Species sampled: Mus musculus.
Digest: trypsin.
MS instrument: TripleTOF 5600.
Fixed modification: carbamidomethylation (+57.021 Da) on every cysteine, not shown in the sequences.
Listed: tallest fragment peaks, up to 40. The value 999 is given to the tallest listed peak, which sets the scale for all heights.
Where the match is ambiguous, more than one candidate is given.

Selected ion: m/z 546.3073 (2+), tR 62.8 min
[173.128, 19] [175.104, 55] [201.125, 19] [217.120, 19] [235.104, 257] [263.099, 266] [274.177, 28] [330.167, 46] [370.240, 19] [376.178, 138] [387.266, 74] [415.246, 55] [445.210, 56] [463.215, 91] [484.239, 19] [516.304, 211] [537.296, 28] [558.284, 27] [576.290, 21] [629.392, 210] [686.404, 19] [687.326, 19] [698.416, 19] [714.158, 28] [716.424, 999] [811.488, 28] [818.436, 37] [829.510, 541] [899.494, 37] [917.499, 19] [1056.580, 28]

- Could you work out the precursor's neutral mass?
  It comes to 1090.600 Da, via (m/z − 1.00728) × 2.

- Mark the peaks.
  387.266 -> y3; 516.304 -> y4; 629.392 -> y5; 716.424 -> y6; 829.510 -> y7; 263.099 -> b2; 376.178 -> b3; 463.215 -> b4; 576.290 -> b5; 818.436 -> b7; 917.499 -> b8; 370.240 -> y3-NH3; 698.416 -> y6-H2O; 811.488 -> y7-H2O; 445.210 -> b4-H2O; 558.284 -> b5-H2O; 687.326 -> b6-H2O; 899.494 -> b8-H2O; 235.104 -> a2; 537.296 -> precursor-H2O 2+

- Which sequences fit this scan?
  DFLSIELVR
Confidence in the match: high

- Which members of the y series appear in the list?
  y3, y4, y5, y6 and y7.

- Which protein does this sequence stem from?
  Laminin subunit alpha-1 (Lama1, P19137), residues 2359 to 2367.

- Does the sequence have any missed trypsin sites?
  It has none.